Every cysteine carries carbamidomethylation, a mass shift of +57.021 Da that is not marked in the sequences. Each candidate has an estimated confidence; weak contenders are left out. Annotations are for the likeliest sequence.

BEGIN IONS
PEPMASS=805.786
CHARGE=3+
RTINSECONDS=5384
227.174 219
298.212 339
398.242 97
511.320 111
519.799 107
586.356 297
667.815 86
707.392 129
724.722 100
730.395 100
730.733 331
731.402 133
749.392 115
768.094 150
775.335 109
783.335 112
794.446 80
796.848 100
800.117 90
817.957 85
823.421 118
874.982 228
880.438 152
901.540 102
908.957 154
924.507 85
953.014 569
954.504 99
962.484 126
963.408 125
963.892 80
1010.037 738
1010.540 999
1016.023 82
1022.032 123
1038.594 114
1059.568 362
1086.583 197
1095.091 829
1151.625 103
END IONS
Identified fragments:
- y18++ 13C, 1010.54
- y20++, 1095.09
- y18++, 1010.04
- y17++, 953.01
- y19++, 1059.57
- b3+, 298.21
- y15++, 874.98
- b2+, 227.17
- y20-NH3++, 1086.58
- y21+++, 768.09
- b19++, 1022.03
- b14-NH3++, 749.39
- y9+, 1038.59
- b5+, 511.32
- y9++, 519.80
- y21++, 1151.63
- y8+, 901.54
- y20+++, 730.40
- internal LAVN, 398.24
- parent-NH3+++, 800.12
- y16++, 924.51
ID: ILAVNGVDLTHMLHTDVVNLIK
Estimated confidence: strong
Modifications: none
Calculated mass: 2414.3356 Da
Share of listed intensity explained: 70%
Observed mass: 2414.336 Da
Stretches of unproven order: D8-L13, T15-N19, L20-K22

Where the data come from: Organism(s): Adineta vaga. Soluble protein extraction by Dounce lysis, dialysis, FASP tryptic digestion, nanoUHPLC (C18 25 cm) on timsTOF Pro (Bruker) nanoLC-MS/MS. The peptides result from digestion with trypsin. Data acquired on timsTOF Pro.